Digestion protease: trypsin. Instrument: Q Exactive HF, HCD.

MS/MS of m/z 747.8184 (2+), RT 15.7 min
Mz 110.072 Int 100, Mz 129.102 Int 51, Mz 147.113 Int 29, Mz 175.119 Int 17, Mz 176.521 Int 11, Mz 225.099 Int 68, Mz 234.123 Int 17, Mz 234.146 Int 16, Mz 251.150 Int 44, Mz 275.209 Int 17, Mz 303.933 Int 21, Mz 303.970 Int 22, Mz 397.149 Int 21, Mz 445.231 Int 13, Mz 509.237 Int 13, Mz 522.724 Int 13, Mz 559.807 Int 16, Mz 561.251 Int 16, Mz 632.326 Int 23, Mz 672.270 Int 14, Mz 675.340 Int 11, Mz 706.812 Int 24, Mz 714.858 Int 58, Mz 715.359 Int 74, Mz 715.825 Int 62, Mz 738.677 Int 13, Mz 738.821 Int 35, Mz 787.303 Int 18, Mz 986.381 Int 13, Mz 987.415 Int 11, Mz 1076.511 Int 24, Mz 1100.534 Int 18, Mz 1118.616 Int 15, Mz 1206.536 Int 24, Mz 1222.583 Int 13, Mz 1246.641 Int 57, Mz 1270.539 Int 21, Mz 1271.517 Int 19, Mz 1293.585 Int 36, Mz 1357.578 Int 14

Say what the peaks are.
m/z 110.07: Imm-H
m/z 129.10: y1-H2O+
m/z 147.11: y1+
m/z 225.10: b2+
m/z 234.15: y2+
m/z 397.15: b4+
m/z 509.24: y5+
m/z 672.27: b7+
m/z 715.83: p-CH4SO++
m/z 738.82: p-H2O++
m/z 787.30: b8+
m/z 986.38: b10+
m/z 1206.54: y13-CH4SO+
m/z 1270.54: y13+
m/z 1357.58: y14+

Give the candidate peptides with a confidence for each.
HSGDFGADAQGAM(ox)SK - high

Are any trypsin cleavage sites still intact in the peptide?
None.

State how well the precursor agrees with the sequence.
Theoretical m/z 747.8175; mass error +1.2 ppm.

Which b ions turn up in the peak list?
b2, b4, b7, b8 and b10.